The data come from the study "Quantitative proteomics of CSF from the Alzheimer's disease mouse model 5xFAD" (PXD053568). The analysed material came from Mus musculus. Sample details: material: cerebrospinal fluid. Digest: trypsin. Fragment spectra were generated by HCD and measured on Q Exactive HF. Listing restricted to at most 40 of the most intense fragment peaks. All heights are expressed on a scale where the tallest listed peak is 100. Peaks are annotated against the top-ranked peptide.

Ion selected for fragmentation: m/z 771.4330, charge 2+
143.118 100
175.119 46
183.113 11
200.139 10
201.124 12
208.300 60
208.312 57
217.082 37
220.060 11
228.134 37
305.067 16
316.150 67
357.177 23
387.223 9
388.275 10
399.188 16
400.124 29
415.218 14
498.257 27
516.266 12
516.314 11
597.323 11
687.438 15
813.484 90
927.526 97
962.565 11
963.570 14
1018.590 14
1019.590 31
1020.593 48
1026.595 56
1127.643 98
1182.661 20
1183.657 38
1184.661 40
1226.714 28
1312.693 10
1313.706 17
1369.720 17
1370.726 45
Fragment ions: y1 +R = 175.119, y4 +IID = 516.314, y7 +PSI = 813.484, y8 +N = 927.526, y9 +V = 1026.595, y10 +T = 1127.643, y11 +V = 1226.714, b2 +TD = 217.082, b3 +V = 316.150, b4 +V = 415.218, b5 +T = 516.266, b5-H2O = 498.257, b6-H2O = 597.323, a4 = 387.223, int. VT-H2O = 183.113, int. VT = 201.124
Assignment: TDVVTVNPSIIIDR, probability 0.99
Modifications: none; Precursor mass error: +3.5 ppm; Protein: Alpha-2,8-sialyltransferase 8E (St8sia5, P70126); Position in protein: 244-257; Species: Mus musculus; Precursor neutral mass: 1540.851 Da